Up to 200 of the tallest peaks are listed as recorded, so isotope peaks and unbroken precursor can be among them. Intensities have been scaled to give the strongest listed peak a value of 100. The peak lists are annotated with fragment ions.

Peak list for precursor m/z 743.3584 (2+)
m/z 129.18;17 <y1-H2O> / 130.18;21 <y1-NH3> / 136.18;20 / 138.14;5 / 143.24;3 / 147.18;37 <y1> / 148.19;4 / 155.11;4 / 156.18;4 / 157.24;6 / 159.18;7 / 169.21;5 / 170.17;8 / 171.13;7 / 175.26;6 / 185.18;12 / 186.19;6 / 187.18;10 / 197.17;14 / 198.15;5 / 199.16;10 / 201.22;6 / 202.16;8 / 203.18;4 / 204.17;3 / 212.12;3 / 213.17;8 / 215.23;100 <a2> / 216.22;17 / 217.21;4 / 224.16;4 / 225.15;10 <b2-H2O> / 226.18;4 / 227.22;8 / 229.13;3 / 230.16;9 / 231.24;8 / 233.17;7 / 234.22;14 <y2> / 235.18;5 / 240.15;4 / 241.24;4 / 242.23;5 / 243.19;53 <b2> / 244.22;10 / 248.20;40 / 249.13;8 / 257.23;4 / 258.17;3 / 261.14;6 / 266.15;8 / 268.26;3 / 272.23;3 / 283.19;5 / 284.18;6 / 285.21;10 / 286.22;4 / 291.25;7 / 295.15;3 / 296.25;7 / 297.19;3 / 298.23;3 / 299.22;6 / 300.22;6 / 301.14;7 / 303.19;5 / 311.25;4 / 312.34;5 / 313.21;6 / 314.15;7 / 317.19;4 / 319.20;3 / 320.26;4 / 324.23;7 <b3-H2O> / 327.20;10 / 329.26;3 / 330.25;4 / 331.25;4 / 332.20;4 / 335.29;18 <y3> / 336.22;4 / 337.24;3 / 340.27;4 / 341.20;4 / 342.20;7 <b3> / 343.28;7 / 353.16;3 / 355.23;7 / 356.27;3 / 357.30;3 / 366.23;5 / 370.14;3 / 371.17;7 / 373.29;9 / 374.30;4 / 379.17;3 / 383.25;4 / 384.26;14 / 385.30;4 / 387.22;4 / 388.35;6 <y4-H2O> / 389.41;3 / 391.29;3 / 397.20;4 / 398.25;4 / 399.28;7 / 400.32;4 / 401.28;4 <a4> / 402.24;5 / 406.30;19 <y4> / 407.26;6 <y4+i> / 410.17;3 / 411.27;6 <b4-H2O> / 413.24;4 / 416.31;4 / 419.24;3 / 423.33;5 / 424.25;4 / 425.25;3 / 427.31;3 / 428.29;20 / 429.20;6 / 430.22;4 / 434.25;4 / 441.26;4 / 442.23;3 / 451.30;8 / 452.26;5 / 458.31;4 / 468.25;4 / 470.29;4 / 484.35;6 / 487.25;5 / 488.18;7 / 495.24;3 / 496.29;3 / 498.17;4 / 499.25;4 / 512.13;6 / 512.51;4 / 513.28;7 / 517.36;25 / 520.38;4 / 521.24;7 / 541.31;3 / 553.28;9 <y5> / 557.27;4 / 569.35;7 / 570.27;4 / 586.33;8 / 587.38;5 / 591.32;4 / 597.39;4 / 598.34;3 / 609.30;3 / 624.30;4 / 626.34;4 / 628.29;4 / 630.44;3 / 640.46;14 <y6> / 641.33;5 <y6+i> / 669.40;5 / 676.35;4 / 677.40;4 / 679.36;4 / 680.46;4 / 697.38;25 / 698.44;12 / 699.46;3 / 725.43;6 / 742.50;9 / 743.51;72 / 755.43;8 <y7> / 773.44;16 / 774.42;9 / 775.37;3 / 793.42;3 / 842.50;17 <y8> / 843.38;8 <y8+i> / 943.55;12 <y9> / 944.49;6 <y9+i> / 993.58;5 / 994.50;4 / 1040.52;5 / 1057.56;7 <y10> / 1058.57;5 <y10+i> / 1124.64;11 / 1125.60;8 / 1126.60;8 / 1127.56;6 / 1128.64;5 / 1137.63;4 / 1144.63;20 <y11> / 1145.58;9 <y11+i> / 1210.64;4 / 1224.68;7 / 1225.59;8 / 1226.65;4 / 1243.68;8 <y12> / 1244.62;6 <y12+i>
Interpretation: EIVSNTSDSFATSK
Match confidence: 99%
Modifications: none; Precursor error: +1.9 ppm; Cleavages seen: 12 of 13; From protein: Mitochondrial inner membrane protein OXA1L (408349, A0A7M7GYT5); Species: Apis mellifera; Precursor neutral mass: 1484.702 Da; Order taken from the database: E1-I2

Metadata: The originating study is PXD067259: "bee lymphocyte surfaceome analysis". Sample: Apis mellifera. The sample: material: hemocytes; extract: cell-surface tryptic shaving peptides. Digestion of the proteins employed trypsin. Recorded with HCD fragmentation (instrument: Orbitrap Exploris 240). Low-resolution MS/MS; allow 0.5 m/z on fragment masses.